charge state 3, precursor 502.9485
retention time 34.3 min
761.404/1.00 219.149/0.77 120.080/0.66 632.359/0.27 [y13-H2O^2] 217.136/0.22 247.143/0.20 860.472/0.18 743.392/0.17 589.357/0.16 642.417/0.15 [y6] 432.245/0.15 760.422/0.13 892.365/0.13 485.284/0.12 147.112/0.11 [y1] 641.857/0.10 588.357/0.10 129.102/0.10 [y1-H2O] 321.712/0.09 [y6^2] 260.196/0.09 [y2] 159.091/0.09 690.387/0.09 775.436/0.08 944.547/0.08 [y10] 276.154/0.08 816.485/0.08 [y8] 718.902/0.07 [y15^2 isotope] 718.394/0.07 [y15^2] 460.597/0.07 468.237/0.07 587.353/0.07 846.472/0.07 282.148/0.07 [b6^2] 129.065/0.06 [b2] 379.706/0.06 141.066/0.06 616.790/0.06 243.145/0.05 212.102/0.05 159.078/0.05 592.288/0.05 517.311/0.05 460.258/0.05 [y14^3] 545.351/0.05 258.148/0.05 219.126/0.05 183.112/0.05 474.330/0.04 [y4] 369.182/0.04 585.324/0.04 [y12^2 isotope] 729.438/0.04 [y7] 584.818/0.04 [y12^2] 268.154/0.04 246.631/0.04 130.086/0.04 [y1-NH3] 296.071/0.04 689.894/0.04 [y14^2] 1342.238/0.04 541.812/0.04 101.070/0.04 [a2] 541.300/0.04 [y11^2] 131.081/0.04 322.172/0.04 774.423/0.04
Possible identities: {"AGPISHGASSPATLLK": 0.99}
Mass error: +2.3 ppm | Explained intensity: 22% | Bonds covered: 11 of 15 | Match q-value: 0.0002 | Neutral mass: 1505.824 Da | Order taken from the database: P3-I4, G7-A8, P11-A12, T13-L14

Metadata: The specimen is from Arabidopsis thaliana. Conditions of this sample: material: seedlings; time: 1 week old; genotype: wild type; treatment: GFP-Trap pull-down; extract: GFP-Trap immunoprecipitate, on-bead digest. Cleavage enzyme: trypsin. Spectra were acquired by HCD fragmentation; the instrument was Orbitrap Eclipse.